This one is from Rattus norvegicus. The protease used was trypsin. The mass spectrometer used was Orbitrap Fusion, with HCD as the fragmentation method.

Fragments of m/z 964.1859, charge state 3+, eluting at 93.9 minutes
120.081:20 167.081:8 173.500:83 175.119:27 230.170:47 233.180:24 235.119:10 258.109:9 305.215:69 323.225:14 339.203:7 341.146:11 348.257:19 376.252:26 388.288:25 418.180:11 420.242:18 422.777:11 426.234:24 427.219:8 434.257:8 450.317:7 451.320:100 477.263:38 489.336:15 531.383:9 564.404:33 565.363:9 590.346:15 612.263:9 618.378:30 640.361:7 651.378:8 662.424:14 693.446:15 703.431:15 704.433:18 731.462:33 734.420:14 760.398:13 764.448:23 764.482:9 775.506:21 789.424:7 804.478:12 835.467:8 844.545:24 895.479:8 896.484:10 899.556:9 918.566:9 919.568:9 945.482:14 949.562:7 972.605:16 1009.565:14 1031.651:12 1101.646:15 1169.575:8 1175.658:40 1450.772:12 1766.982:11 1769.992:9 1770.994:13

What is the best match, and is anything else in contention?
[+304.2071]-AIELLQEFSDQHPENAAEIK[+304.2071]
Probability: 99%

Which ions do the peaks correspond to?
| m/z | ion |
|---|---|
| 451.320 | y1 |
| 564.404 | y2 |
| 693.446 | y3 |
| 764.482 | y4 |
| 949.562 | y6 |
| 1175.658 | y8 |
| 376.252 | b1 |
| 489.336 | b2 |
| 618.378 | b3 |
| 731.462 | b4 |
| 844.545 | b5 |
| 972.605 | b6 |
| 1101.646 | b7 |
| 1450.772 | b10 |
| 348.257 | a1 |
| 341.146 | int PEN |
| 612.263 | int PENAAE |
| 120.081 | immonium F |
| 305.215 | intact tag |

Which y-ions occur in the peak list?
y1, y2, y3, y4, y6 and y8.